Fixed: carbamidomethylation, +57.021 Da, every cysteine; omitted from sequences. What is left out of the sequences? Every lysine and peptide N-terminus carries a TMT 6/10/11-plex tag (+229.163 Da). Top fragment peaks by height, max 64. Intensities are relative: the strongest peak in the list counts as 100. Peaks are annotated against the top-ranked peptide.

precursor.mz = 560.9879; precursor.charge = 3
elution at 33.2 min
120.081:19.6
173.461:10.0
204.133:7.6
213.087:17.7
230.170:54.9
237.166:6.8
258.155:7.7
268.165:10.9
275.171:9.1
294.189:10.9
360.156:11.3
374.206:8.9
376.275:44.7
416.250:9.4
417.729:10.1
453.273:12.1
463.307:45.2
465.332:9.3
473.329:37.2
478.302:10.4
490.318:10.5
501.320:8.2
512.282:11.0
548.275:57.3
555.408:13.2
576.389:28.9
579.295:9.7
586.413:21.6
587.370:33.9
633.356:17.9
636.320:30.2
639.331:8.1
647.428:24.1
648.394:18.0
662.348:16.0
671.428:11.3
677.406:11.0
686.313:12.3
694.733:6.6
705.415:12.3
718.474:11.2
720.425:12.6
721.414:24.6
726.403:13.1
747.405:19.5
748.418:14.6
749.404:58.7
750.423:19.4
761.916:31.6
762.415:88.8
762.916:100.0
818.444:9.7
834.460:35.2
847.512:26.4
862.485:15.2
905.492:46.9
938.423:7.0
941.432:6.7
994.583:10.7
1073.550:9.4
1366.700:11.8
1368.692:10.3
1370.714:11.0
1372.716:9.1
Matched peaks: y1 376.275, y2 473.329, y2++ 237.166, y3 586.413, y9++ 633.356, b1 416.250, y4-H2O 705.415, imm. F 120.081, cleaved tag 230.170
Potential peptides:
* WFLANPDLPK plus a sodium ion in place of a proton (+21.982 Da), site not determined	30%
Observed mass: 1679.942 Da

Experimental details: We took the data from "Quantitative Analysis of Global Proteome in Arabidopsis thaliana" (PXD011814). The sample analysed here came from Arabidopsis thaliana. Conditions of this sample: material: seedling. The digest was prepared with trypsin. The instrument in this experiment was Q Exactive; ions were fragmented by HCD.